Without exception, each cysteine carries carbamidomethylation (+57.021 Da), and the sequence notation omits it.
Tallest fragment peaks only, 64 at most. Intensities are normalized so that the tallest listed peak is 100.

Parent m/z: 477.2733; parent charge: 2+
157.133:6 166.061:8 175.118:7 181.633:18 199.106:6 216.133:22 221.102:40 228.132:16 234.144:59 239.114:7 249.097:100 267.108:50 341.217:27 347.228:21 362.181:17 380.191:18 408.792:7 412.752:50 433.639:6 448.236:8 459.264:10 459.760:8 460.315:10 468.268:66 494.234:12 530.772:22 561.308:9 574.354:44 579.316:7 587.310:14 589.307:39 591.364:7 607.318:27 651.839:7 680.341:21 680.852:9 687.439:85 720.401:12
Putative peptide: EHINLLSK 99%
Chemical formula: C42H72N12O13; Theoretical neutral mass: 952.5342 Da; Precursor mass error: -2.2 ppm; Share of listed intensity explained: 76%; Species: Saccharomyces cerevisiae; Stretches of unproven order: S7-K8
Ion assignments: y2 = 234.14 | y3 = 347.23 | y4 = 460.32 | y5 = 574.35 | y6 = 687.44 | y7²⁺ = 412.75 | b2 = 267.11 | b3 = 380.19 | b4 = 494.23 | b5 = 607.32 | b6 = 720.40 | y2-H2O = 216.13 | b2-H2O = 249.10 | b3-H2O = 362.18 | b5-H2O = 589.31 | a2 = 239.11 | precursor-H2O²⁺ = 468.27 | internal-IN = 228.13 | internal-INL = 341.22

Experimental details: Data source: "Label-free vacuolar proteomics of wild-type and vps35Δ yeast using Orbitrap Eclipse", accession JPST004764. The material is from Saccharomyces cerevisiae. Recorded for this sample: strain: BY4741; material: isolated vacuoles; genotype: vps35 deletion; time: stationary phase. Digestion enzyme: trypsin. Instrument: Orbitrap Eclipse, HCD.